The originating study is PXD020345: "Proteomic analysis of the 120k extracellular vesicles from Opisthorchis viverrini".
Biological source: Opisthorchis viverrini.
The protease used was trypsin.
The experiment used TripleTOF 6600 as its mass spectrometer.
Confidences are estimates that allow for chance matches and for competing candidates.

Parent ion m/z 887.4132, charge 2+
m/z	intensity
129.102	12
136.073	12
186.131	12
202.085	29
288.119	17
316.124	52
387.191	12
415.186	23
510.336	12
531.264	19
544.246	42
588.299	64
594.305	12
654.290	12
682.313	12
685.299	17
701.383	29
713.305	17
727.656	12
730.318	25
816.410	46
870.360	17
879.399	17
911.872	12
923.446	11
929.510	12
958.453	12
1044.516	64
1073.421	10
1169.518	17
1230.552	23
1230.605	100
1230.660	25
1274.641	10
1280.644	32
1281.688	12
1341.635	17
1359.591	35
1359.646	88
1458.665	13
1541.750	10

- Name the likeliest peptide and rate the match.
  - SNNVEWDLDLGPGETK - 0.99

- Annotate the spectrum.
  {"588.299": "y_6", "701.383": "y_7", "816.410": "y_8", "929.510": "y_9", "1044.516": "y_10", "1230.605": "y_11", "1359.646": "y_12", "202.085": "b_2", "316.124": "b_3", "415.186": "b_4", "544.246": "b_5", "730.318": "b_6", "129.102": "y_1-H2O", "1341.635": "y_12-H2O", "1169.518": "b_10-NH3", "288.119": "int GET"}

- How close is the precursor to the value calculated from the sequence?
  The calculated value is m/z 887.4181, and the resulting error is -5.6 ppm.